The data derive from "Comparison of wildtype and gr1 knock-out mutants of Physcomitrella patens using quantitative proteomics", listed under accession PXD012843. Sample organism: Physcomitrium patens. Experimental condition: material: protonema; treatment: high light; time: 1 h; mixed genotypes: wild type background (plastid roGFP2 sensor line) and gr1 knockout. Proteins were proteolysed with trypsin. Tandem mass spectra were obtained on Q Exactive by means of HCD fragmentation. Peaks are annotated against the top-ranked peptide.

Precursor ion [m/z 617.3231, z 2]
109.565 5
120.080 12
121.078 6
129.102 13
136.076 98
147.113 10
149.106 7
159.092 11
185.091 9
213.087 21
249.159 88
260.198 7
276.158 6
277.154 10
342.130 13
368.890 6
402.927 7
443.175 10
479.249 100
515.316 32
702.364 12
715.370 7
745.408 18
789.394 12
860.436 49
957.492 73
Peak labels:
y_1 +K	147.11
y_2 +L	260.20
y_5 +PAS	515.32
y_7 +ET	745.41
y_8 +D	860.44
y_9 +P	957.49
y_9++	479.25
b_2 +YL	277.15
y_1-H2O	129.10
a_2	249.16
int. PD-CO	185.09
int. PD	213.09
int. PDE	342.13
int. PDET	443.18
Y immonium	136.08
Proposed peptide: YLPDETPASLK 0.99
PTMs: none | Calculated monoisotopic mass: 1232.6289 Da | Precursor mass error: +2.3 ppm | Intensity explained: 86% | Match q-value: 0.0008 | Precursor neutral mass: 1232.632 Da | Peptide ends: one end was not made by the enzyme